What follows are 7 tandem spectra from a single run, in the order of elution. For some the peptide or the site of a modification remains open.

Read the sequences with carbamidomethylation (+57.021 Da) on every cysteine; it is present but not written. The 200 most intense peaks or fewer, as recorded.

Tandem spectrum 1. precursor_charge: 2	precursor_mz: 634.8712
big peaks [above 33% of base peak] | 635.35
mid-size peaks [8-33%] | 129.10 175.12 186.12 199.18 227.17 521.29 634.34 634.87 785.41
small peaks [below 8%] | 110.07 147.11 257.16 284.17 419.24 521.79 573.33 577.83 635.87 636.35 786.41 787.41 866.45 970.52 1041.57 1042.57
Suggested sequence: LLAGKPDEGVIR isolated at M+1, 99%
Explained peaks:
175.12  y(1)
186.12  int(GK)
199.18  a(2)
227.17  b(2)
257.16  int(AGK)
521.29  y(10)(2+)
521.79  y(10)(2+) M+1
573.33  y(5)
577.83  y(11)(2+)
785.41  y(7)
786.41  y(7) M+1
970.52  y(9)
1041.57  y(10)
1042.57  y(10) M+1

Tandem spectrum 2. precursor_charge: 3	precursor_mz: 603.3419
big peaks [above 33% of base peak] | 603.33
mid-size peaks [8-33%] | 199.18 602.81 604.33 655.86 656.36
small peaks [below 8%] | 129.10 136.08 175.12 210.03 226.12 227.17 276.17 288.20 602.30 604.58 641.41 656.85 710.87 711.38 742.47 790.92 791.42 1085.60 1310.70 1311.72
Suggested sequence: LLAAQPQEDVTPQLRK isolated at M+1, 90%
Explained peaks:
129.10  y(1)-H2O
199.18  a(2)
226.12  int(QP)
227.17  b(2)
641.41  y(5)
655.86  y(11)(2+)
656.36  y(11)(2+) M+1
656.85  y(11)(2+) M+2
711.38  y(12)-NH3(2+)
790.92  y(14)(2+)
791.42  y(14)(2+) M+1
1310.70  y(11)

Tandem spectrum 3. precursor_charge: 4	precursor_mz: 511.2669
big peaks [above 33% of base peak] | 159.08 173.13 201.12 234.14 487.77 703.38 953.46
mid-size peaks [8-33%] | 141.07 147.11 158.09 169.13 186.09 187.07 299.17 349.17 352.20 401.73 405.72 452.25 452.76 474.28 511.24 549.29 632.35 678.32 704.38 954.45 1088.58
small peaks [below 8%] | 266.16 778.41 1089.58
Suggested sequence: DANALMAHKPLSIETVDSK isolated at M+2, 90%
Explained peaks:
147.11  y(1)
158.09  int(AN-CO)
159.08  a(2)
173.13  int(LS-CO)
186.09  int(AN)
187.07  b(2)
201.12  int(LS)
234.14  y(2)
266.16  int(HK)
299.17  int(NAL)
349.17  y(3)
549.29  y(5)
678.32  y(6)
778.41  y(14)(2+)
1088.58  y(10)
1089.58  y(10) M+1

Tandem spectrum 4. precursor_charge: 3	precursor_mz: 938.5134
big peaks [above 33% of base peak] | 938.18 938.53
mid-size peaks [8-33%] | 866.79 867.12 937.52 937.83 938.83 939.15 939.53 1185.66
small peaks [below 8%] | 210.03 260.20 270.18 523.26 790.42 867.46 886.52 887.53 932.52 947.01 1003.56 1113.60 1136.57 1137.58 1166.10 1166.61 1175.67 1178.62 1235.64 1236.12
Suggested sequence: VVAVLHDKQQYGEGIATAVKQTLESK isolated at M+1, 60%
Explained peaks:
270.18  b(3)
932.52  precursor-NH3(3+)
938.18  precursor(3+)
1003.56  y(9)
1166.10  y(21)(2+)
1166.61  y(21)(2+) M+1
1175.67  y(11)

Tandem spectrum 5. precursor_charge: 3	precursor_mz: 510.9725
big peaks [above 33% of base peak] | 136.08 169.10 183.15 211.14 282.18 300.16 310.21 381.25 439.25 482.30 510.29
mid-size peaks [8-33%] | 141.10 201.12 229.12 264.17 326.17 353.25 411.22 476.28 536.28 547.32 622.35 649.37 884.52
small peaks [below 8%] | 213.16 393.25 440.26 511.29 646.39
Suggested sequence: TRELISLAVAVTTR isolated at M+1, 60%
Explained peaks:
476.28  y(4)
547.32  y(5)
646.39  y(6)
884.52  b(8)

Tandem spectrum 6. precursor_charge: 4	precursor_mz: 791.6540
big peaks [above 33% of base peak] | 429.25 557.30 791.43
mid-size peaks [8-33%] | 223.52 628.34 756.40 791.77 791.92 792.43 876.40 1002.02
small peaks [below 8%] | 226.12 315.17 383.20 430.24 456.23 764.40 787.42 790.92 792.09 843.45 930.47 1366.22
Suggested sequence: LAEVFSDAGVAVFAADVKGDLCGLGAAGAPQGK isolated at M+2, 60%
Explained peaks:
226.12  int(PQ)
315.17  y(3)-NH3
429.25  y(4)
557.30  y(6)
628.34  y(7)
756.40  y(9)
1002.02  y(21)(2+)

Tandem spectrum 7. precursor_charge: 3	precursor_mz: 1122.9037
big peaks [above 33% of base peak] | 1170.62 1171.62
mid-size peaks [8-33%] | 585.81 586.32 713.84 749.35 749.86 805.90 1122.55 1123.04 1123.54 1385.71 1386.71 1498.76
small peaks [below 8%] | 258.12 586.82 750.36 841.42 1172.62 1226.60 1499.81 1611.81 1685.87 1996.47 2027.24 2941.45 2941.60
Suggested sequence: LSSLGQGGSPQDVAEAIAWLSQPGSGSVNGQVLR isolated at M+1, 25% or LSSLGQGGSPQDVAEAIAWLSQ(deam)PGSGSVNGQVLR, 10%
Explained peaks, taking the likeliest candidate:
258.12  int(AW)
585.81  y(12)(2+)
586.32  b(6)
1170.62  y(12)
1171.62  y(12) M+1
1172.62  y(12) M+2
1226.60  b(13)
1385.71  y(14)
1386.71  y(14) M+1

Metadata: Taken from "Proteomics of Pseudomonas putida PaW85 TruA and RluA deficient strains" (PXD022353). The specimen is from Pseudomonas putida KT2440. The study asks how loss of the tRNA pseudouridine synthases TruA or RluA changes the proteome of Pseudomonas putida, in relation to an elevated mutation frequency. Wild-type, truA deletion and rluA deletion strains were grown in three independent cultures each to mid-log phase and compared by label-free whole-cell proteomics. Sample details: strain: PaW85 (KT2440 isogenic); material: whole cells; genotype: truA deletion; medium: M9 glucose + casamino acids; time: mid-log phase. Proteins were cut into peptides with trypsin. Instrument used: LTQ Orbitrap XL.